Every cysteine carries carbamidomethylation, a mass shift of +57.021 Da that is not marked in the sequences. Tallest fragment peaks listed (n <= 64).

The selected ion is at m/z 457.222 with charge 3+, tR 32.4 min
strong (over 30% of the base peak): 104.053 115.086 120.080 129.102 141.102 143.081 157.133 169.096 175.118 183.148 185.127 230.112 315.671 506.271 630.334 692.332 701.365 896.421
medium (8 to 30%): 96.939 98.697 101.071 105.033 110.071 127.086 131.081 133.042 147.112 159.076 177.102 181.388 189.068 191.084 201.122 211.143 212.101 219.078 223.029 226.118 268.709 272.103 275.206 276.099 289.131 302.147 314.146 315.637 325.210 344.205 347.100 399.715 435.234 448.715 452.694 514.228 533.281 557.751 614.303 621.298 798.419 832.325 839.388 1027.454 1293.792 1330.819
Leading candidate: IAASMGFADACKK
Match confidence: near certain, 99%
Modifications: only the fixed ones
Share of listed intensity explained: 41%
Bonds covered: 10 of 12
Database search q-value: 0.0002
Marked peaks: 104.053 Imm-M, 120.080 Imm-F, 129.102 y1-H2O, 133.042 Imm-C(cam), 147.112 y1, 157.133 a2, 185.127 b2, 212.101 int. AAS-H2O, 230.112 int. AAS, 275.206 y2, 276.099 int. SMG, 302.147 y5-H2O²⁺, 347.100 int. DAC, 435.234 y3, 448.715 y8²⁺, 506.271 y4, 557.751 y10²⁺, 621.298 y5, 692.332 y6, 896.421 y8, 1027.454 y9

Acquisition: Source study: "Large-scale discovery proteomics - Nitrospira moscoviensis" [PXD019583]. Taxon: Nitrospira moscoviensis. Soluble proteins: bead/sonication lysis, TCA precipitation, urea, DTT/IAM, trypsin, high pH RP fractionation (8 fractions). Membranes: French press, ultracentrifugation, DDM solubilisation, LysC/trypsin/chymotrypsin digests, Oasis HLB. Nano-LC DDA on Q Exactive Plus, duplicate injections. Proteins were proteolysed with trypsin.